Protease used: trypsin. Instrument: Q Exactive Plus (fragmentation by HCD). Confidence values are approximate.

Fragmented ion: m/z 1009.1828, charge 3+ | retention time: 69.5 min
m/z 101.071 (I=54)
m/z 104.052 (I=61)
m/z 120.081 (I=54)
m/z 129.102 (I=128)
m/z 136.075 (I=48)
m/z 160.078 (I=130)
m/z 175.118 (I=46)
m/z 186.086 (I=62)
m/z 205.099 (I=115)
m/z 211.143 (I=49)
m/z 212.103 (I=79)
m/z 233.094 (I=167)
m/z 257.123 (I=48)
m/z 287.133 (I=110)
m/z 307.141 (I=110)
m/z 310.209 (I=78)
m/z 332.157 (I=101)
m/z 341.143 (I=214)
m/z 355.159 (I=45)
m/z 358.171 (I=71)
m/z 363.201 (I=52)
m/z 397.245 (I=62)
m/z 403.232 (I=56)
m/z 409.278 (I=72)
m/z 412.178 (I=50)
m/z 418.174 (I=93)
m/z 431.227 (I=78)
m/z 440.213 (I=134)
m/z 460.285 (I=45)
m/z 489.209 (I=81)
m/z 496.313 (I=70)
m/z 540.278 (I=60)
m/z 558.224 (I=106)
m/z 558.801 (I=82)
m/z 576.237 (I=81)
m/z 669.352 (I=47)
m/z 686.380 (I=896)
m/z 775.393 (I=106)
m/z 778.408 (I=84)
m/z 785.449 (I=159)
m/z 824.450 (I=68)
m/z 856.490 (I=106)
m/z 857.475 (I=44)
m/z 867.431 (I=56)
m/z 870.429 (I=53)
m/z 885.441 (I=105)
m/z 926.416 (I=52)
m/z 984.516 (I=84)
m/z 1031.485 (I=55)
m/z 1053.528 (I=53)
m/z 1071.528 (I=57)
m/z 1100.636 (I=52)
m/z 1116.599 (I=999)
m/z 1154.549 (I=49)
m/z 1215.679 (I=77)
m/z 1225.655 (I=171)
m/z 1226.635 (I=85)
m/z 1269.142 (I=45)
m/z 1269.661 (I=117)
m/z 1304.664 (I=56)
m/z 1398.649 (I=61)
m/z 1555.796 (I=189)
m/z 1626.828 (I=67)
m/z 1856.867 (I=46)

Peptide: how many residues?
29 residues.

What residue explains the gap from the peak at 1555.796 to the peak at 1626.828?
Gap 71.032: alanine (A), residue mass 71.037.

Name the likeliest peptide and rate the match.
MTGQASPLVVSVNDAPNEVPYAVPEANKK
Assignment confidence: high, 99%

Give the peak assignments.
y10 1116.599
y6 686.380
PNE internal 341.143
y14 1555.796
y23^2 1225.655
b2 233.094
y7 785.449
PNEV internal 440.213
y1-H2O 129.102
a2 205.099
TGQ internal 287.133
y8 856.490
b6-H2O 558.224
b9 885.441
PYA internal 332.157
b4 418.174
b10 984.516
y14^2 778.408
y10^2 558.801
b6 576.237
b5 489.209
PN internal 212.103
PLV internal 310.209
VPYA internal 431.227
y11 1215.679
PLVV internal 409.278
TGQA internal 358.171
PLVVS internal 496.313
y15 1626.828
SPLV internal 397.245
GQ internal 186.086
M immonium 104.052
PEANK internal 540.278
b11 1071.528
b9-H2O 867.431
y25^2 1304.664
Q immonium 101.071
b11-H2O 1053.528
APNE internal 412.178
PL internal 211.143
GQA internal 257.123
Y immonium 136.075
y6-NH3 669.352
y24^2 1269.142
y4 460.285

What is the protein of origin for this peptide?
Acetyl-coenzyme A carboxylase carboxyl transferase subunit beta (accD, Q9KTA3), residues 279 to 307.

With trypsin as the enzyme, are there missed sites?
1 missed: after K28.